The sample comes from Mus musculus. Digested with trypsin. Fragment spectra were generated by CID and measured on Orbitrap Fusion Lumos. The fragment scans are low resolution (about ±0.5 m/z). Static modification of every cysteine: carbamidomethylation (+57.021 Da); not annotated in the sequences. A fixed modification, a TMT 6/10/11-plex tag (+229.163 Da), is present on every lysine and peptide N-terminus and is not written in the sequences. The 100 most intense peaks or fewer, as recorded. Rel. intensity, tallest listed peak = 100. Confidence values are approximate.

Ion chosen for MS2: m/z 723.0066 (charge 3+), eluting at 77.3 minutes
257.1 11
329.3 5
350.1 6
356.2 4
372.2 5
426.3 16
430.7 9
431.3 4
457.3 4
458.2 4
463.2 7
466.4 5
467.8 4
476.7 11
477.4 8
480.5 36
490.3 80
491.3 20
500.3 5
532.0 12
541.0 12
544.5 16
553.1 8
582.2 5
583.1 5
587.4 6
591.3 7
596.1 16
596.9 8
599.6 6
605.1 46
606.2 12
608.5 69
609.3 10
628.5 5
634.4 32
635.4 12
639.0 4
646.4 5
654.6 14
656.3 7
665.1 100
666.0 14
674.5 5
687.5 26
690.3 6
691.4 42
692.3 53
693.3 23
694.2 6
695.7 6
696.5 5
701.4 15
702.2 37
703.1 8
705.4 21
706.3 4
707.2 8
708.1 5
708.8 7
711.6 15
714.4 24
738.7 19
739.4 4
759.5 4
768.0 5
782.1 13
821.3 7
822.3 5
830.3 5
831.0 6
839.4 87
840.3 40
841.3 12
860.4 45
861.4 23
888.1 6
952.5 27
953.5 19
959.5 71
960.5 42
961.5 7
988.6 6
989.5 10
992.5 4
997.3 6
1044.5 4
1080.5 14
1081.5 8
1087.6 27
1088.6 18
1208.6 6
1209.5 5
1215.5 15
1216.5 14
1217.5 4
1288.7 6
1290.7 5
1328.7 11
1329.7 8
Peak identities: 476.7 y8 2+ | 480.5 b7 2+ | 532.0 y9-H2O 2+ | 541.0 y9 2+ | 544.5 b8 2+ | 605.1 y10 2+ | 608.5 b9 2+ | 634.4 b4 | 635.4 b4 isotope | 654.6 y11 2+ | 665.1 b10 2+ | 690.3 y6-H2O | 821.3 y7-H2O | 839.4 y7 | 840.3 y7 isotope | 860.4 b6 or y15 2+ | 952.5 y8 | 953.5 y8 isotope | 959.5 b7 | 960.5 b7 isotope | 1080.5 y9 | 1081.5 y9 isotope | 1087.6 b8 | 1088.6 b8 isotope | 1208.6 y10 | 1209.5 y10 isotope | 1215.5 b9 | 1216.5 b9 isotope | 1328.7 b10 | 1329.7 b10 isotope
Candidate: AM[Oxidation]ADPEVQQIMSDPAM[Dioxidation]R
Certainty: 0.35
Lower-ranked matches: something else (prob. 0.65)